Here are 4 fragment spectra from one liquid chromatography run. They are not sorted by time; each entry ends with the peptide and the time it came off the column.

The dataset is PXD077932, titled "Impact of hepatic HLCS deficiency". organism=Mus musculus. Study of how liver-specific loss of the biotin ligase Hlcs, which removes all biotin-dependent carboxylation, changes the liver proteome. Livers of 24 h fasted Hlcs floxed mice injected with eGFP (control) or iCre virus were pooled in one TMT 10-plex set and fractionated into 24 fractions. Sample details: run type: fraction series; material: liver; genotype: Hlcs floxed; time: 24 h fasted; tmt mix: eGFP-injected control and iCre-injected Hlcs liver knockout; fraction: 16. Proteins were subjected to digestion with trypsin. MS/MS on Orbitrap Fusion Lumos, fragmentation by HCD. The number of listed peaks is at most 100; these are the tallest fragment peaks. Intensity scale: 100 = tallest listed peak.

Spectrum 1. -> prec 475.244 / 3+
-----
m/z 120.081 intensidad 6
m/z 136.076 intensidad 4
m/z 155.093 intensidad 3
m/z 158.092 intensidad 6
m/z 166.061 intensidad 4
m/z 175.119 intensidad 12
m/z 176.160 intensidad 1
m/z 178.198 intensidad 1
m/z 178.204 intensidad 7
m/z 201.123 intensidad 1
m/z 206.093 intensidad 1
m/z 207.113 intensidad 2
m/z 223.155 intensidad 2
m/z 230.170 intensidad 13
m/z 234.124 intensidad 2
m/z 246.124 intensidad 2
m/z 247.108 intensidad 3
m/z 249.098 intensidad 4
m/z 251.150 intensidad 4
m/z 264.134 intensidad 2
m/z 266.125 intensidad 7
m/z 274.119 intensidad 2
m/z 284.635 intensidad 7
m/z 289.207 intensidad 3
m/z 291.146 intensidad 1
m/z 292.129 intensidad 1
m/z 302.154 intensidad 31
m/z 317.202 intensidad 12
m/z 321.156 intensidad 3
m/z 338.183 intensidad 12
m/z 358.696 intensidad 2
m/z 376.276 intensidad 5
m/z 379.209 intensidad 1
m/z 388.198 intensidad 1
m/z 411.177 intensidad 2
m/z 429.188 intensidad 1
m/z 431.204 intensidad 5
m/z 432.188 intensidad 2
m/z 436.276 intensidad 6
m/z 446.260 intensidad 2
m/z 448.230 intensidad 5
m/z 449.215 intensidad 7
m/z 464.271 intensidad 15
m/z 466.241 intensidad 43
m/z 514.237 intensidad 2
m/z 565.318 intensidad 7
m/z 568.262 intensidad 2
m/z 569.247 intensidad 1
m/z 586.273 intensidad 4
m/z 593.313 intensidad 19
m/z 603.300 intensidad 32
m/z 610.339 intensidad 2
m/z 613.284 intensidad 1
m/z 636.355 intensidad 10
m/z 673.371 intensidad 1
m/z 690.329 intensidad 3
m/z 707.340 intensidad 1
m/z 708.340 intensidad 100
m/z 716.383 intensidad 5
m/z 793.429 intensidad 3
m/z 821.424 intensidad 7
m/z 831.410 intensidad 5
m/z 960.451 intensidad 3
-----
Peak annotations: y1 +R at 175.119, y2 +Y at 338.183, y3 +Q at 466.241, y4 +H at 603.300, y4++ at 302.154, y5 +I at 716.383, y5++ at 358.696, y6 +D at 831.410, y7 +E at 960.451, b1 +[+229.1629]-S at 317.202, b2 +F at 464.271, b3 +E at 593.313, b4 +D at 708.340, b5 +I at 821.424, y1-NH3 at 158.092, y2-NH3 at 321.156, y3-H2O at 448.230, y3-NH3 at 449.215, y4-NH3 at 586.273, b2-H2O at 446.260, b4-H2O at 690.329, a1 at 289.207, a2 at 436.276, a3 at 565.318, a5 at 793.429, int IH-CO at 223.155, int IH at 251.150, int QY-CO at 264.134, int HQ at 266.125, int QY at 292.129, int IHQ at 379.209, int HQY at 429.188, imm(F) at 120.081, imm(Y) at 136.076, intact tag at 230.170
Call: [+229.1629]-SFEDIHQYR (0.99)
Eluted at 41.4 min

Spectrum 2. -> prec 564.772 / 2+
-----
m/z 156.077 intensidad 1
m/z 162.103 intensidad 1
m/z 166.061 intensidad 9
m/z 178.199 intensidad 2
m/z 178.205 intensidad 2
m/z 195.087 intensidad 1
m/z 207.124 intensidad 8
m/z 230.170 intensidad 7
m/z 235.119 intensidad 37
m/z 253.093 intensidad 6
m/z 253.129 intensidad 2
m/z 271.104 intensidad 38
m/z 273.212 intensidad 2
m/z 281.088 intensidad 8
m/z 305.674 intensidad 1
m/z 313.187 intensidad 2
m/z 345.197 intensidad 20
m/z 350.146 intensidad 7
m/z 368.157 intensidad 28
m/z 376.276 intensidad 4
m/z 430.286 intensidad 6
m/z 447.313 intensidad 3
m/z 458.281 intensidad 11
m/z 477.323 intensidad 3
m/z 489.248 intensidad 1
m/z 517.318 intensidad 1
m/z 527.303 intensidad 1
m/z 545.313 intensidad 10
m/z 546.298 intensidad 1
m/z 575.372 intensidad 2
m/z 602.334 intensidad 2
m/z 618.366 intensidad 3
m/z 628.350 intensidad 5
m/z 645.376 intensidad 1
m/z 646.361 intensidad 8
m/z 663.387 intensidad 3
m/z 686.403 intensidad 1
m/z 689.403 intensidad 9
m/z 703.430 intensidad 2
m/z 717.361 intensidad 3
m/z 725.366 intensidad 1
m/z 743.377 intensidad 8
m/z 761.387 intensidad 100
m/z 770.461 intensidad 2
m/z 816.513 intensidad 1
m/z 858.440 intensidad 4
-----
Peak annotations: y2 +HD at 271.104, y3 +P at 368.157, b1 +[+229.1629]-D at 345.197, b2 +I at 458.281, b3 +S at 545.313, b4 +T at 646.361, b5 +D at 761.387, b6 +P at 858.440, y2-H2O at 253.093, y3-H2O at 350.146, b3-H2O at 527.303, b4-H2O at 628.350, b5-H2O at 743.377, b7-H2O++ at 489.248, a2 at 430.286, a3 at 517.318, a4 at 618.366, int PH-CO at 207.124, int PH at 235.119, intact tag at 230.170
Call: [+229.1629]-DISTDPHD (0.99)
Eluted at 26.7 min

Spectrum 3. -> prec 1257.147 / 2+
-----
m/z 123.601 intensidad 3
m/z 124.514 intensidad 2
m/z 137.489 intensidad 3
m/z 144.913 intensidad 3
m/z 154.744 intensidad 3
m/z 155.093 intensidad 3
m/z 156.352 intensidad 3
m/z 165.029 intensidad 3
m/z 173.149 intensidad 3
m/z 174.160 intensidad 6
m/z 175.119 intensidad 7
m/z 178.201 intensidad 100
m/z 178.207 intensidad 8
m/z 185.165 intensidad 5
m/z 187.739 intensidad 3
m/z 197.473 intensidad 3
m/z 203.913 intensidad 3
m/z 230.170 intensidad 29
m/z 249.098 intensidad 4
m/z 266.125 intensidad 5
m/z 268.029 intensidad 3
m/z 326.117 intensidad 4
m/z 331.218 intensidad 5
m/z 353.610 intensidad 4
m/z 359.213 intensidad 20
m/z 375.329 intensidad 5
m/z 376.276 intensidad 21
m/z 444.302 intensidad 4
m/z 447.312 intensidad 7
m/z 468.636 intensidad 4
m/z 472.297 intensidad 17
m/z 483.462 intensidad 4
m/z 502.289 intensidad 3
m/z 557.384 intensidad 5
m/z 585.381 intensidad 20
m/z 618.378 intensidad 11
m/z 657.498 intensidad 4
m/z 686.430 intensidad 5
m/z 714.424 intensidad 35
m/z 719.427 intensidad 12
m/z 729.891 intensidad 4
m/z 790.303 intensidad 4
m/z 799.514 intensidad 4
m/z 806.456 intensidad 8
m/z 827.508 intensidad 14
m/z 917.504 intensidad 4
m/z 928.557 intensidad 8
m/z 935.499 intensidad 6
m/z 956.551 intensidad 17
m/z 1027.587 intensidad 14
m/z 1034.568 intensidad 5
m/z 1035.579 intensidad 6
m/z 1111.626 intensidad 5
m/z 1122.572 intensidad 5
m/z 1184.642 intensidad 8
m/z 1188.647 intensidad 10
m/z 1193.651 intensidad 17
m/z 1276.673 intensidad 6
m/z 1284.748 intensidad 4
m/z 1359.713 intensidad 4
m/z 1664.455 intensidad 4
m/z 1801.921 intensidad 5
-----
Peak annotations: y1 +K[+229.1629] at 376.276, y2 +A at 447.312, y4 +GN at 618.378, y5 +T at 719.427, y6 +S at 806.456, y7 +E at 935.499, y8 +V at 1034.568, b1 +[+229.1629]-E at 359.213, b2 +L at 472.297, b3 +L at 585.381, b4 +E at 714.424, b5 +L at 827.508, b6 +E at 956.551, b7 +A at 1027.587, y10-CH4SO at 1188.647, a1 at 331.218, a2 at 444.302, a3 at 557.384, a4 at 686.430, a5 at 799.514, a6 at 928.557, intact tag at 230.170, y8 isotope at 1035.579
Call: [+229.1629]-ELLELEAM[+15.9949]SM[+15.9949]AVESTGNAK[+229.1629] (0.99)
Eluted at 63.4 min

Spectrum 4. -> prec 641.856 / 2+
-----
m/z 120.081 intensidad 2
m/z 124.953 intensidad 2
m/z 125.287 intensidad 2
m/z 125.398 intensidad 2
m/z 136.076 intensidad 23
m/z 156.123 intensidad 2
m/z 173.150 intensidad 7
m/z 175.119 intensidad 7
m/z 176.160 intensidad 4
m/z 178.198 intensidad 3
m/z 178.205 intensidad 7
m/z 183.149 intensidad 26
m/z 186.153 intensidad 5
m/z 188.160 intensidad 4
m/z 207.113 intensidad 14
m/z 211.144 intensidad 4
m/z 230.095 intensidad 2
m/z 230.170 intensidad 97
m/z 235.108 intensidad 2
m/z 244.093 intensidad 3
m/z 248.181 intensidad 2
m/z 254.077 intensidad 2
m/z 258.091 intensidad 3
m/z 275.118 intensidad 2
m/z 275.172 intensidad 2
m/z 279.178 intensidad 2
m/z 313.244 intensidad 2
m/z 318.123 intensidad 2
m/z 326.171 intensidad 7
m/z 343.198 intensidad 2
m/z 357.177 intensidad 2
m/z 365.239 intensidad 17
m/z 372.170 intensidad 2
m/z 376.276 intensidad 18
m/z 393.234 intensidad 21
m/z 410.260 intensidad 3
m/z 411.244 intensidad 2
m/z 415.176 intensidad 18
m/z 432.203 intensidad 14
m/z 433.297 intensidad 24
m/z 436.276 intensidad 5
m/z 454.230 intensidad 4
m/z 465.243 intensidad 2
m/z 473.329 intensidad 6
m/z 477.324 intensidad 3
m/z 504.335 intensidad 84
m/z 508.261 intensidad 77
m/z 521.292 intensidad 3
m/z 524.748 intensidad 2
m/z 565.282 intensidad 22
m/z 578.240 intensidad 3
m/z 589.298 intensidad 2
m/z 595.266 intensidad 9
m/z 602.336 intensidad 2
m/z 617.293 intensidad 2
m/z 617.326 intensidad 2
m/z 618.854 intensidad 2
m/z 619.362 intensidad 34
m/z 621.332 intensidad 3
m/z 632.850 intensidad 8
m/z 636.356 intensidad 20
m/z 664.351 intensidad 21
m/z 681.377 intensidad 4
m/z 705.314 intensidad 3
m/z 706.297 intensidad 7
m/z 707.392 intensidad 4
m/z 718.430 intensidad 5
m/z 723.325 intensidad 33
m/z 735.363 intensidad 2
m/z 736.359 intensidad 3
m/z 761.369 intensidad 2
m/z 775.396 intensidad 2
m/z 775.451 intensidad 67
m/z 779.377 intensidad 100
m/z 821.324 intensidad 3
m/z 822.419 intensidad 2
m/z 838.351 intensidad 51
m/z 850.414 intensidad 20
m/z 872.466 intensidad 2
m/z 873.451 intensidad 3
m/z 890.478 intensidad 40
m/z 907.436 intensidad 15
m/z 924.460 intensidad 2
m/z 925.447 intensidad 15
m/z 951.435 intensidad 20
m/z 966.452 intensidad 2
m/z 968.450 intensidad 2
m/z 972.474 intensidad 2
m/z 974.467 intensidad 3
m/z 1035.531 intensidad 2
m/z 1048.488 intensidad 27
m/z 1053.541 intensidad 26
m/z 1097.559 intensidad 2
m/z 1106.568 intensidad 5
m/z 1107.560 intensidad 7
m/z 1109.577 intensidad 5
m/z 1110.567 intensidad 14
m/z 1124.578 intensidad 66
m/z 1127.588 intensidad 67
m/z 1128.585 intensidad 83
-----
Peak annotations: y1 +K[+229.1629] at 376.276, y2 +G at 433.297, y3 +A at 504.335, y4 +D at 619.362, y5 +V at 718.430, y6 +G at 775.451, y7 +D at 890.478, b1 +[+229.1629]-Y at 393.234, b2 +D at 508.261, b3 +G at 565.282, b4 +V at 664.351, b5 +D at 779.377, b6 +A at 850.414, b7 +G at 907.436, y4-NH3 at 602.336, y7-H2O at 872.466, y7-NH3 at 873.451, b5-H2O at 761.369, a1 at 365.239, a4 at 636.356, a6 at 822.419, prec-H2O++ at 632.850, int DAG at 244.093, imm(Y) at 136.076, intact tag at 230.170
Call: [+229.1629]-YDGVDAGK[+229.1629] (0.99)
Eluted at 36.9 min